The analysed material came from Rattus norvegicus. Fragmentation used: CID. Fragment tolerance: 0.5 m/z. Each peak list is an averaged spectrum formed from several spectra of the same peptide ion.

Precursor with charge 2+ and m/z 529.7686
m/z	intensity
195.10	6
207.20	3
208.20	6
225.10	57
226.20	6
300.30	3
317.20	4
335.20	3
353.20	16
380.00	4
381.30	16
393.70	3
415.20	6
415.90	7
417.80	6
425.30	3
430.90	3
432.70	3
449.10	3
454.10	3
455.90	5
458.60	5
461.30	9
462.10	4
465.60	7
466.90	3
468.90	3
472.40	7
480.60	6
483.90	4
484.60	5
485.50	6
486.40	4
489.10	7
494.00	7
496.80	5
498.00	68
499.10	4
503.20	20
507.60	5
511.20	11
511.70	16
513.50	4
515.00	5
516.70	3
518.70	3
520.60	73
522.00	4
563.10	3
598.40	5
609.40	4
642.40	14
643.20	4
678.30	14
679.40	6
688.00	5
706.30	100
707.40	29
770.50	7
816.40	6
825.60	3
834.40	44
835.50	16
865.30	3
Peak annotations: 381.30: y3 +M[Oxidation]SK, 706.30: y6 +PLD, 834.40: y7 +K, 225.10: b2 +SH, 353.20: b3 +K, 678.30: b6 +PLD, 816.40: y7-H2O, 335.20: b3-H2O, 520.60: p-H2O++, 679.40: b6 iso1, 707.40: y6 iso1, 835.50: y7 iso1
Candidates, best first:
1. SHKPLDM[Oxidation]SK | 0.99
Molecular formula: C44H75N13O15S; Monoisotopic mass: 1057.5226 Da; Intensity explained: 52%; Protein: Complement C4 (C4, P08649); Protein positions: 613-621; Residues whose order the peaks leave open: S1-H2, P4-D6, M7-K9